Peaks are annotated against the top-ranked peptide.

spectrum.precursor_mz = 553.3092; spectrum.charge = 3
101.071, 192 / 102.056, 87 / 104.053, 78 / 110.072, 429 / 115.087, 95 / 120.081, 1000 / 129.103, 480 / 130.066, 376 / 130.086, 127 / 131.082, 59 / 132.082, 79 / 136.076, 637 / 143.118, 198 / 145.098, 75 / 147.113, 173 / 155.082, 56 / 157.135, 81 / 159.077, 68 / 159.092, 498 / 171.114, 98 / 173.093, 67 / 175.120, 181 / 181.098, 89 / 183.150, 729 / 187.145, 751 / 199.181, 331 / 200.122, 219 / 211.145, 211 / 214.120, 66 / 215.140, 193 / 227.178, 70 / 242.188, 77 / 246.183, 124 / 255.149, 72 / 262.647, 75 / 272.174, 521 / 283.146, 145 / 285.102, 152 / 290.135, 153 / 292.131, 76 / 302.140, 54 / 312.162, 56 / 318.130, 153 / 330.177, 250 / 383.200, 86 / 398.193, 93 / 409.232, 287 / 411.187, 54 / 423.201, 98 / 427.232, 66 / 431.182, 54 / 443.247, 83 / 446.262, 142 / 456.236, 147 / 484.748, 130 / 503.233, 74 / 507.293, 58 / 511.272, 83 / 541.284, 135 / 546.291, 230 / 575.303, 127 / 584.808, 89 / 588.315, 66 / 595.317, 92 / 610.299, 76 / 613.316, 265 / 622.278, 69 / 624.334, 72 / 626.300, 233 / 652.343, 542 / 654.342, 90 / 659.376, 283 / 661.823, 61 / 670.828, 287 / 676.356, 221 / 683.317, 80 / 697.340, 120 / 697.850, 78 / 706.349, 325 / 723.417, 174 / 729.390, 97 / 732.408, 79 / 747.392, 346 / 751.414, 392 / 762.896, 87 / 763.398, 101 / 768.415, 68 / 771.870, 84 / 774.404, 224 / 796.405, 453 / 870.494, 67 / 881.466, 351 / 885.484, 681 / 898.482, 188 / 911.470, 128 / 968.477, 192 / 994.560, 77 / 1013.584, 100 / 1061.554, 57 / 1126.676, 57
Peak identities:
y1 +R	175.120
y5	588.315
y8 +PTV	885.484
y8^2+	443.247
y9 +K	1013.584
y9^2+	507.293
b2 +TI	215.140
b7	870.494
a2	187.145
imm E	102.056
imm M	104.053
imm W	159.092
Likeliest peptide: TIMWLKPTVNEVAR [fair]

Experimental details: The biological source of the sample is Saccharomyces cerevisiae. Sample details: material: mitochondria; genotype: fmp40 deletion; method: Orbitrap Exploris 480, DDA positive mode. The enzyme used for digestion was trypsin. How were the ions fragmented? By HCD.